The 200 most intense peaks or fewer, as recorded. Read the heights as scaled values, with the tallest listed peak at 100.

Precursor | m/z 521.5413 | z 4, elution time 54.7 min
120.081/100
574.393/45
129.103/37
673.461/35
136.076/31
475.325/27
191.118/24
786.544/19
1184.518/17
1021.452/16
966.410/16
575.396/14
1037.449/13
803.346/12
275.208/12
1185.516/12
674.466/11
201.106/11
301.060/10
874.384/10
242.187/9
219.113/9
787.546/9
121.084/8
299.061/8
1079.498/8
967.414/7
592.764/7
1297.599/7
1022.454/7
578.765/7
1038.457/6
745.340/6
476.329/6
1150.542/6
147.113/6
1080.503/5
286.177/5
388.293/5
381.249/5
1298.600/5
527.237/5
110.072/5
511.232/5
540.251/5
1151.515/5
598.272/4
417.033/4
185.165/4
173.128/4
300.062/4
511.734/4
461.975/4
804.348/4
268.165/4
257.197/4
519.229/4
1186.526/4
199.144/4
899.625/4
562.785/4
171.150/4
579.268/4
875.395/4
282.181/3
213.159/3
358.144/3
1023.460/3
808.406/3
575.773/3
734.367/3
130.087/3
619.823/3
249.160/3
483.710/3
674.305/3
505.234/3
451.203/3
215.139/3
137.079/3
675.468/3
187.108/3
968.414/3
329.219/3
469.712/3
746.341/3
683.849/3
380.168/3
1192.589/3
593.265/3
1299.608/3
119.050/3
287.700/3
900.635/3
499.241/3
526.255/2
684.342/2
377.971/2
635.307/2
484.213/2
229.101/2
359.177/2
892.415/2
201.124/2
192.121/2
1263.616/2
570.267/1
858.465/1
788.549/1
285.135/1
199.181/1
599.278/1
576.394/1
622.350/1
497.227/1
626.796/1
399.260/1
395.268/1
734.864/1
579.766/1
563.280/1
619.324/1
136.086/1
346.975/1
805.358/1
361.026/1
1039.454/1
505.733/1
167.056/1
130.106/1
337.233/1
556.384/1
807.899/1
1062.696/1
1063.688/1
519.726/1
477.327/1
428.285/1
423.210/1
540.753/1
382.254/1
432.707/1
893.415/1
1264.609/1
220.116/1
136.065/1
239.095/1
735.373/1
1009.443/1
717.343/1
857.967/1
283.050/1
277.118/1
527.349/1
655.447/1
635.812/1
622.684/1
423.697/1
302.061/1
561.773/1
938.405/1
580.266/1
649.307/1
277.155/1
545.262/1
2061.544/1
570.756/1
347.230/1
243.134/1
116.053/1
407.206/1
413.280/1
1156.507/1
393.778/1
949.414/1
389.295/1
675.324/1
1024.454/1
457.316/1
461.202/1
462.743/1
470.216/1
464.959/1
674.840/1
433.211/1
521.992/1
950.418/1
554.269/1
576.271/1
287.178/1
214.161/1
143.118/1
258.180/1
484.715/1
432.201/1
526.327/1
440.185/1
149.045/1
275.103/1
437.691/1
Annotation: 110.072 imm(H), 120.081 imm(F), 121.084 imm(F) 13C, 129.103 y1-H2O, 130.087 y1-NH3, 130.106 y1-H2O 13C, 136.076 imm(Y), 137.079 imm(Y) 13C, 147.113 y1, 171.150 int(VV-CO), 173.128 int(SL-CO), 185.165 int(LV-CO), 187.108 int(VS), 191.118 a2, 192.121 a2 13C, 199.144 int(VV), 201.124 int(SL), 213.159 int(LV), 214.161 int(LV) 13C, 219.113 b2, 220.116 b2 13C, 242.187 int(LK), 249.160 int(YL-CO), 257.197 y2-H2O, 258.180 y2-NH3, 268.165 int(VVS-H2O), 275.208 y2, 277.118 int(FE), 277.155 int(YL), 285.135 int(HF), 286.177 int(VVS), 287.178 int(VVS) 13C, 287.700 y5++, 329.219 int(SLK), 337.233 y6++, 380.168 int(GGQH), 388.293 y3, 389.295 y3 13C, 393.778 y7++, 399.260 int(LVVS), 428.285 int(VSLK), 432.201 int(HFF), 440.185 int(FEY), 457.316 y4-H2O, 470.216 int(GQHF), 475.325 y4, 476.329 y4 13C, 477.327 y4 13C2, 511.232 b9++, 511.734 b9++ 13C, 556.384 y5-H2O, 574.393 y5, 575.396 y5 13C, 576.394 y5 13C2, 592.764 b10++, 593.265 b10++ 13C, 598.272 b6, 599.278 b6 13C, 622.350 y16+++, 622.684 y16+++ 13C, 649.307 b11++, 655.447 y6-H2O, 673.461 y6, 674.466 y6 13C, 675.468 y6 13C2, 717.343 a7, 745.340 b7, 746.341 b7 13C, 786.544 y7, 787.546 y7 13C, 788.549 y7 13C2, 892.415 b8, 893.415 b8 13C, 899.625 y8, 900.635 y8 13C, 1021.452 b9, 1022.454 b9 13C, 1023.460 b9 13C2, 1062.696 y9, 1184.518 b10, 1185.516 b10 13C, 1186.526 b10 13C2, 1297.599 b11, 1298.600 b11 13C, 1299.608 b11 13C2
Match: FAGGQHFFEYLLVVSLKK
Probability: 0.99
Theoretical neutral mass: 2082.1302 Da
Intensity explained: 67%
Backbone bonds with an ion: 13 of 17
Protein: DENN domain-containing protein 2D (DENND2D, Q9H6A0)
Residues: 47-64
Protein's organism: Homo sapiens
Neutral mass: 2082.136 Da

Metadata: The sample material stems from Homo sapiens. Fragmentation | HCD.